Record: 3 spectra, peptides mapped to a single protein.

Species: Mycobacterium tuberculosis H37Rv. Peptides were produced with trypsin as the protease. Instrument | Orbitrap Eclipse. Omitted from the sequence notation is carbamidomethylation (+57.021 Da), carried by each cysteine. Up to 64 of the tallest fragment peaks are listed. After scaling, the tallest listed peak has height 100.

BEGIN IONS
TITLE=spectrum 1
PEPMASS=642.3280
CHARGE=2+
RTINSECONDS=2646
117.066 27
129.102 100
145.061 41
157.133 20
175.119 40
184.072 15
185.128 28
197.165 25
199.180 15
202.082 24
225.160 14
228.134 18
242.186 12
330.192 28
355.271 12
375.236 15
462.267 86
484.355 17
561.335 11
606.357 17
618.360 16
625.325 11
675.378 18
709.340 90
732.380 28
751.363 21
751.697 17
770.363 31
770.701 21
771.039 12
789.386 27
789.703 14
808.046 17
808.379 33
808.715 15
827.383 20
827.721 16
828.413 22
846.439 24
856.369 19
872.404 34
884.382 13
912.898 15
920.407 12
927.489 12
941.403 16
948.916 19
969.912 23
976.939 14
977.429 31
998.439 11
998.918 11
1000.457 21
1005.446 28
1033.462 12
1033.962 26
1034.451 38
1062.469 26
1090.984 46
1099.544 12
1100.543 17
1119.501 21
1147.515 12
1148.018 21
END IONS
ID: IAVQYPGQHDR, almost certain, 99%
Matched peaks:
* 709.340 = y6
* 175.119 = y1
* 872.404 = y7
* 185.128 = b2
* 1000.457 = y8
* 157.133 = a2

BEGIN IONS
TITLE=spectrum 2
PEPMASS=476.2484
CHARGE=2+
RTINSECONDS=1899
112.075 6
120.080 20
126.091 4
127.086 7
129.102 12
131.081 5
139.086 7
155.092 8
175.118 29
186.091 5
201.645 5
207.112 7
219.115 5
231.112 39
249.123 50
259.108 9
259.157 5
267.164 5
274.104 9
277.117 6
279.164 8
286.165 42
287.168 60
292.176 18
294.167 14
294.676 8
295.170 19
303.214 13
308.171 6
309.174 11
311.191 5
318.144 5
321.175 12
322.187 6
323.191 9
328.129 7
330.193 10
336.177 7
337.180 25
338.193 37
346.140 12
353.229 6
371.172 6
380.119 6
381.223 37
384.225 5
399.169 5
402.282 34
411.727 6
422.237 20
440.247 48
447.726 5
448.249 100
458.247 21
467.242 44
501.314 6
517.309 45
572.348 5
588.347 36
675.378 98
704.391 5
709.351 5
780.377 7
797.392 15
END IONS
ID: EFSADVKR, almost certain, 99%
Matched peaks:
* 675.378 = y6
* 249.123 = a2
* 517.309 = y4
* 467.242 = prec-H2O²⁺
* 286.165 = y5-NH3²⁺
* 338.193 = y6²⁺
* 588.347 = y5
* 402.282 = y3
* 175.118 = y1
* 120.080 = imm(F)
* 303.214 = y2
* 346.140 = b3-H2O
* 259.108 = b2-H2O
* 274.104 = internal SAD
* 294.676 = y5²⁺
* 277.117 = b2
* 411.727 = y7²⁺
* 259.157 = y4²⁺

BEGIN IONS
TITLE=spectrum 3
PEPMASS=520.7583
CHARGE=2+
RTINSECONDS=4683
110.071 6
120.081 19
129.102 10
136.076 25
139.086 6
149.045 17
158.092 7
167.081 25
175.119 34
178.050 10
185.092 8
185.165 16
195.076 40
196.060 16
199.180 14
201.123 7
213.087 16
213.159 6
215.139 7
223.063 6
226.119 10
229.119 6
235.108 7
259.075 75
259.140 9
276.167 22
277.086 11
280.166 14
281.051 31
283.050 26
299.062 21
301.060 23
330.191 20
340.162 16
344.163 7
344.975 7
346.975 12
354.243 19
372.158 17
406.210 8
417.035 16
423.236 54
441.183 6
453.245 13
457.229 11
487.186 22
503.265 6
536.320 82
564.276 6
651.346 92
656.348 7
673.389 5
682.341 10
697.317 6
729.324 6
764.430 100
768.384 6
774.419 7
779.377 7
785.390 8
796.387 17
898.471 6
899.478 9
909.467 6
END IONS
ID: EM[Oxidation]LDLFTR, almost certain, 99%
Matched peaks:
* 764.430 = y6
* 651.346 = y5
* 536.320 = y4
* 259.075 = b2-H2O
* 423.236 = y3
* 175.119 = y1
* 276.167 = y2
* 487.186 = b4-H2O
* 120.081 = imm(F)
* 372.158 = b3-H2O
* 213.087 = b2-CH4SO
* 277.086 = b2
* 259.140 = y2-NH3
* 406.210 = y3-NH3
* 201.123 = internal LD-CO
* 158.092 = y1-NH3
* 229.119 = internal LD

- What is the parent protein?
  Thioesterase TesA (tesA, P9WQD5).

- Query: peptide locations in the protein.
  EFSADVKR (50-57), IAVQYPGQHDR (58-68), EMLDLFTR (150-157).

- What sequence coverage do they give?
  Coverage = 27/261 residues = 10%.